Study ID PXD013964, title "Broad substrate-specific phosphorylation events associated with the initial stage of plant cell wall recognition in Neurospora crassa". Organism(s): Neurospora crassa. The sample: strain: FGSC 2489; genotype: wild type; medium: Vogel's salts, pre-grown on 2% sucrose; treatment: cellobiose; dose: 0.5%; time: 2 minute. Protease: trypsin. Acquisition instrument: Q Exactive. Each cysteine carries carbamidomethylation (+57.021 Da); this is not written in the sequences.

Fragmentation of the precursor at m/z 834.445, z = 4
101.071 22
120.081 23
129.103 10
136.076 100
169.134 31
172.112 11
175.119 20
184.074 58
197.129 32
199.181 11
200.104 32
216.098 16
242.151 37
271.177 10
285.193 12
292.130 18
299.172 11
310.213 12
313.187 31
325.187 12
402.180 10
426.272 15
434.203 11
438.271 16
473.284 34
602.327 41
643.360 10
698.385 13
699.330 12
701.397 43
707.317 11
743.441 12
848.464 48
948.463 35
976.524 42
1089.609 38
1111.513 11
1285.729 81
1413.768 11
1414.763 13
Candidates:
1. AAYQCLQLYSQAVGAAIIQPVIQFVEANLR (0.90)
Modified residues: only the fixed ones | Chemical formula: C151H240N40O43S | Calculated mass: 3333.7544 Da | Matched intensity: 83% | Bond coverage: 11 of 29 | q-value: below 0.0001 | Measured neutral mass: 3333.751 Da | Residues the ladder does not order: A1-Q4, C5-L6, Q7-L8, Y9-Q19, P20-V21, A27-L29
Fragment matches:
y1	175.119
y4	473.284
y5	602.327
y6	701.397
y7	848.464
y8	976.524
y9	1089.609
y11	1285.729
b4	434.203
b6	707.317
b8	948.463
y2-NH3	271.177
y12-H2O++	698.385
internal PV-CO	169.134
internal PV	197.129
internal QA	200.104
internal SQ	216.098
internal LQ	242.151
internal YQ	292.130
internal QAV	299.172
internal PVI	310.213
internal GAAI	313.187
internal QPV	325.187
internal QCL	402.180
internal AIIQ	426.272
internal IQPV	438.271
Q immonium	101.071
F immonium	120.081
Y immonium	136.076